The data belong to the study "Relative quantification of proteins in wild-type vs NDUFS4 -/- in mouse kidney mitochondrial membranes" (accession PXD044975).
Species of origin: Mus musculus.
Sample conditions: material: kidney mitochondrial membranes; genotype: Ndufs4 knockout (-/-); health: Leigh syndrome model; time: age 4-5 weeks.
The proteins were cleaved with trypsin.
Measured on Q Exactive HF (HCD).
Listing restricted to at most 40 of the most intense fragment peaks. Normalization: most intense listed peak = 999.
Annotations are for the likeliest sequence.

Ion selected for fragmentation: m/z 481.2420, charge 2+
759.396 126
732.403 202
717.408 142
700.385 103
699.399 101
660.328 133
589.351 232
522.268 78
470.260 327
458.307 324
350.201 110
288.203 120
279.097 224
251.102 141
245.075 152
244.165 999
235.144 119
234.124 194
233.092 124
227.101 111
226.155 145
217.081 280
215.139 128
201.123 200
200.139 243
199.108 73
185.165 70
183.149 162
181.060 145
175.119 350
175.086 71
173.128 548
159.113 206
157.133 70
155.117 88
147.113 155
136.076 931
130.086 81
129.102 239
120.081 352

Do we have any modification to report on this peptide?
Nope.

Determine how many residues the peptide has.
The peptide has 8 residues.

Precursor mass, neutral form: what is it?
Mass (neutral) 960.469 Da, computed as (m/z − 1.00728) × 2.

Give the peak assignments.
175.119 = y1, 217.081 = a2, 245.075 = b2, 288.203 = y2, 458.307 = y4, 589.351 = y5, 700.385 = y6-NH3, 717.408 = y6

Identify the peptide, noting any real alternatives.
1. DEQMGLLR - confident

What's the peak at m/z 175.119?
Identity of m/z 175.119: y1 - the last residue (R), charge 1+.